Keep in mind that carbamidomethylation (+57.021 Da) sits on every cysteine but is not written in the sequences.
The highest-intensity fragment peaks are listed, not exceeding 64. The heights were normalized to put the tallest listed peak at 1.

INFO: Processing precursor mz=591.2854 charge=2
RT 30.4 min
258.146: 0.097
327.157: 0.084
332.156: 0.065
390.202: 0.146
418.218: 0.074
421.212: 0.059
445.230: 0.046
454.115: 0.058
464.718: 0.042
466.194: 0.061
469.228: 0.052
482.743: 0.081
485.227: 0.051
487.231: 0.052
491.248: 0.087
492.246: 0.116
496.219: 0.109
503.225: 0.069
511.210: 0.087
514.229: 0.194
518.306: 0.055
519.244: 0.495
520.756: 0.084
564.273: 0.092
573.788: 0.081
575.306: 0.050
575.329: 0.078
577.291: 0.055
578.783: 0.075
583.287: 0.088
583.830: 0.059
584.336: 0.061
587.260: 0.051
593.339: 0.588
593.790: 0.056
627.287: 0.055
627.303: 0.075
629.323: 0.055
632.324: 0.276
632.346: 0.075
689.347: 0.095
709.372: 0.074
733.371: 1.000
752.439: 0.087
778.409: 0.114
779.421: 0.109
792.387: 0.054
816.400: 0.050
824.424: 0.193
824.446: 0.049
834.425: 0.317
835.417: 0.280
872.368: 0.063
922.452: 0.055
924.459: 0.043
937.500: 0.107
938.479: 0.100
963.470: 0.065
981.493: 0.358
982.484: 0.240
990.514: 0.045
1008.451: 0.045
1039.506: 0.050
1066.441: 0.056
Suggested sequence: EAFTTIENEK (almost certain, 99%)
Chemical formula: C51H80N12O20
Theoretical neutral mass: 1180.5612 Da
Mass error: -4.2 ppm
Backbone bonds with an ion: 6 of 9
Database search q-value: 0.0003
Measured neutral mass: 1180.556 Da
Marked peaks: 258.146 (y2-18) | 390.202 (y3) | 421.212 (int. AFTT) | 445.230 (int. TTIE) | 482.743 (y8-17(2+)) | 491.248 (y8(2+)) | 519.244 (y4) | 632.324 (y5) | 733.371 (y6) | 792.387 (b7) | 816.400 (y7-18) | 834.425 (y7) | 963.470 (y8-18) | 981.493 (y8)

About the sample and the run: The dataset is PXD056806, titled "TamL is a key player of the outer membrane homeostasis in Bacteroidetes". The sample analysed here came from Flavobacterium johnsoniae. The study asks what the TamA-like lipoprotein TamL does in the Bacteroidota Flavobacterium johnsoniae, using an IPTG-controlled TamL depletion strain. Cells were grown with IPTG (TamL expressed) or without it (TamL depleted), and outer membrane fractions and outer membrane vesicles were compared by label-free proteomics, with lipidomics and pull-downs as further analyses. Recorded for this sample: medium: CYE medium. The digestion used trypsin. MS instrument: timsTOF Pro.